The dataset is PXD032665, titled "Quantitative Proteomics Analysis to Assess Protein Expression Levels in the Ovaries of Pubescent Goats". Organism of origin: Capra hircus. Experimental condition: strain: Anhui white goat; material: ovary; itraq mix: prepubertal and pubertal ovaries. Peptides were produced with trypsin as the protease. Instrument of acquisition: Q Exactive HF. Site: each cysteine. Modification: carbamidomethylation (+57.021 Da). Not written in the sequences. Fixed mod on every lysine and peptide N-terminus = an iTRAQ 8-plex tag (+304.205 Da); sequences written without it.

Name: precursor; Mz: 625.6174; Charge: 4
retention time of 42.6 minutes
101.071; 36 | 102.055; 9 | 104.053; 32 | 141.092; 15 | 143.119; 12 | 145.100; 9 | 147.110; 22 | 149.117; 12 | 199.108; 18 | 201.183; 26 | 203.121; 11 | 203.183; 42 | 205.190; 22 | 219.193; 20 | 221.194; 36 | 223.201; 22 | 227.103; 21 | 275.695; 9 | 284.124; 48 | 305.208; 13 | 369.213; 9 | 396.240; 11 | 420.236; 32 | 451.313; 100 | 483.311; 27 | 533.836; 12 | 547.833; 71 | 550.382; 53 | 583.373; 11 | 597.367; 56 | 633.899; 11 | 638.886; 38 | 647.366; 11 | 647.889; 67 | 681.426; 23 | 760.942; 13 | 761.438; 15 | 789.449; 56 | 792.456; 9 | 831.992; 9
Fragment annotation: 451.313 = y1 +K | 550.382 = y2 +V | 275.695 = y2++ | 681.426 = y3 +M | 420.236 = b1 +D | 483.311 = b3++ +LK | 547.833 = b4++ +E | 597.367 = b5++ +V | 647.889 = b6++ +T | 760.942 = b8++ +PE | 789.449 = b9++ +G | 792.456 = y4-NH3 | 638.886 = b6-H2O++ | 199.108 = int. TP | 284.124 = int. PEG | 101.071 = Q immonium | 102.055 = E immonium | 104.053 = M immonium | 305.208 = whole tag | 761.438 = b8++ M+1
Suggested sequence: DLKEVTPEGLQMVK, probability 99%
Error: -5.6 ppm; Share of listed intensity explained: 68%; Bond coverage: 10 of 13; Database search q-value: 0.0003; Stretches of unproven order: L2-K3, P7-E8, L10-Q11